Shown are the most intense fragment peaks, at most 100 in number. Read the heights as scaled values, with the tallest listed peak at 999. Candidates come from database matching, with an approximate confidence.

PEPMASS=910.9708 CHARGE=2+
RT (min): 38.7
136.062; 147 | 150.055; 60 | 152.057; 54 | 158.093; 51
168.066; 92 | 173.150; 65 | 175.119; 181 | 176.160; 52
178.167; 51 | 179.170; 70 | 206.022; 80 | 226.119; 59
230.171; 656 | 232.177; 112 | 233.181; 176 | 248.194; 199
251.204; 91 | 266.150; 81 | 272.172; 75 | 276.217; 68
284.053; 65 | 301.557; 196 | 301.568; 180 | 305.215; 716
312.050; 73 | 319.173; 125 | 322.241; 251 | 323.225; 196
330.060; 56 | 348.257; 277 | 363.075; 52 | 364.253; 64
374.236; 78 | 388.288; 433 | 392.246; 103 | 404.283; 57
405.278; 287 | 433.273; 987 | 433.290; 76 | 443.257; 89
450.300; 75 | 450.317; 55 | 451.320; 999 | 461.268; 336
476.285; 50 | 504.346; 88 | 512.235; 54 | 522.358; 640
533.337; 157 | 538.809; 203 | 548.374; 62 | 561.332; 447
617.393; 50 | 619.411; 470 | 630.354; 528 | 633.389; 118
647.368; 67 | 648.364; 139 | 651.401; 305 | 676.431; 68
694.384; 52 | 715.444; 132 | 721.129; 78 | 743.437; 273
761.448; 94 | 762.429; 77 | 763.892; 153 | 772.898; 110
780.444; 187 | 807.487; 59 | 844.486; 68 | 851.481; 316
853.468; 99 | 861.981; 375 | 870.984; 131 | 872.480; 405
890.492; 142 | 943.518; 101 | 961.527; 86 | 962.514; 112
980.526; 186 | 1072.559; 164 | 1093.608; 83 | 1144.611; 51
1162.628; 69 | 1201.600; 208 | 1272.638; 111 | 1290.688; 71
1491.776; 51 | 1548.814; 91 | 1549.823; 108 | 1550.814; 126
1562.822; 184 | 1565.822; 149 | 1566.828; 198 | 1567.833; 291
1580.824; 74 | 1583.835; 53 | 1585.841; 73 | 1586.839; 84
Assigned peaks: y1 (451.320), b1 (433.273), whole tag (305.215), y2 (522.358), b3-H3PO4 (630.354), b2 (561.332), b5-H3PO4 (872.480), precursor-H3PO4^2+ (861.981), y5 (851.481), y3 (651.401), a1 (405.278), b4-H3PO4 (743.437), b8-H3PO4 (1201.600), y4 (780.444), y6 (980.526), b7-H3PO4 (1072.559), a2 (533.337), y3-H2O (633.389), y6-H2O (962.514), b9-H3PO4 (1272.638), b6-H3PO4 (943.518), y2-H2O (504.346), y7 (1093.608), y4-H2O (762.429), y9-H3PO4 (1290.688), y8-H3PO4 (1162.628)
Top hit: [TMTpro]-QQS[Phospho]LEAEEAK[TMTpro]
Match probability: 0.99
PTMs: a TMTpro tag on the N-terminus, phosphorylation on S3 and a TMTpro tag on K10
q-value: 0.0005
Protein: Drebrin (Dbn1, Q9QXS6)
Position in protein: 239-248
Species: Mus musculus

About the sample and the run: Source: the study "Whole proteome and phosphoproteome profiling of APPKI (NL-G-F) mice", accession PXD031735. Source species: Mus musculus. Recorded for this sample: material: brain. Digestion protease: trypsin. Fragmentation by HCD; spectra measured on Q Exactive HF.